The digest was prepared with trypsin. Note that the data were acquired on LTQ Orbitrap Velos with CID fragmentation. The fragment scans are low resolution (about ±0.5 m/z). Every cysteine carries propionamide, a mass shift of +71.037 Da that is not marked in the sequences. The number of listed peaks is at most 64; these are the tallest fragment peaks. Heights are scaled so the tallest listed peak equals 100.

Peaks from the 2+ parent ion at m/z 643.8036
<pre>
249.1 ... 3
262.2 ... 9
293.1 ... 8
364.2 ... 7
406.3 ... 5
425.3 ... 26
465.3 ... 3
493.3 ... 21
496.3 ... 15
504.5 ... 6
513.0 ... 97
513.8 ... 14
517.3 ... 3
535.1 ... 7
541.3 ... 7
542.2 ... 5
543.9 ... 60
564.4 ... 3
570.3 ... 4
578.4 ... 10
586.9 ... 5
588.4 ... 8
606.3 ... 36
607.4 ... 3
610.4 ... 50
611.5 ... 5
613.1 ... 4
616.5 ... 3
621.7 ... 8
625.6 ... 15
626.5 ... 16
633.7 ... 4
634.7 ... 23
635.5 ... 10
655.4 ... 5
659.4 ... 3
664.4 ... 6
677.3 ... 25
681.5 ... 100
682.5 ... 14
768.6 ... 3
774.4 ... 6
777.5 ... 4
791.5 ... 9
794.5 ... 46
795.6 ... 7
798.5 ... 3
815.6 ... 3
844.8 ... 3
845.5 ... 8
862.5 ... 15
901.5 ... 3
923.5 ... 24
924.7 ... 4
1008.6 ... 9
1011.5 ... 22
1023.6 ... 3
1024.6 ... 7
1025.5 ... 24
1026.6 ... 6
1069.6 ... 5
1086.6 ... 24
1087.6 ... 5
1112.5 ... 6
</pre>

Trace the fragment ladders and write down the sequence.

For precursor m/z 643.8036 and charge 2+: neutral mass 1285.593 Da.

Start at 19.018 (water plus a proton) and follow the y series from the C-terminus:
y2 262.2: +243.2 = a gap that could be D + K/Q, or E + N, or G + W, or R + S
y3 425.3: +163.1 = Y
y4 496.3: +71.0 = A
y5 610.4: +114.1 = N
y6 681.5: +71.1 = A
y7 794.5: +113.0 = L/I
y8 923.5: +129.0 = E
y9 1086.6: +163.1 = Y
Intact peptide (MH+) less the final y ion: 200.0 = a gap that could be A + E, or L/I + S, or T + V

b ions in order from the N-terminus, measured from a proton (1.007):
b? 364.2: +363.2 = an unread stretch
b? 493.3: +129.1 = E
b? 606.3: +113.0 = L/I
b? 677.3: +71.0 = A
b? 791.5: +114.2 = N
b? 862.5: +71.0 = A
b? 1025.5: +163.0 = Y
b? 1112.5: +87.0 = S
Step from the last b ion to MH+ less water: 156.1 = R

These steps get as far as <200.0>YELANAYSR, leaving the gaps open. Mass does not tell L from I, so L stands for either.

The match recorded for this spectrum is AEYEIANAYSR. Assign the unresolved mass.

AE accounts for the 200.0 gap (calc. 200.080).
Whole peptide: calculated 1285.594 Da, measured 1285.593.

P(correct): 99%
Annotated peaks:
y2: 262.2
b3: 364.2
y3: 425.3
a4: 465.3
b4: 493.3
y4: 496.3
y9^2+: 543.9
a5: 578.4
b5-H2O: 588.4
b5: 606.3
b5 isotope: 607.4
y5: 610.4
y5 isotope: 611.5
p-H2O^2+: 634.7
b6-H2O: 659.4
y6-NH3: 664.4
b6: 677.3
y6: 681.5
y6 isotope: 682.5
b7-NH3: 774.4
y7-NH3: 777.5
b7: 791.5
y7: 794.5
y7 isotope: 795.6
b8-NH3: 845.5
b8: 862.5
y8: 923.5
y8 isotope: 924.7
b9-NH3: 1008.6
b9: 1025.5
b9 isotope: 1026.6
y9-NH3: 1069.6
y9: 1086.6
y9 isotope: 1087.6
b10: 1112.5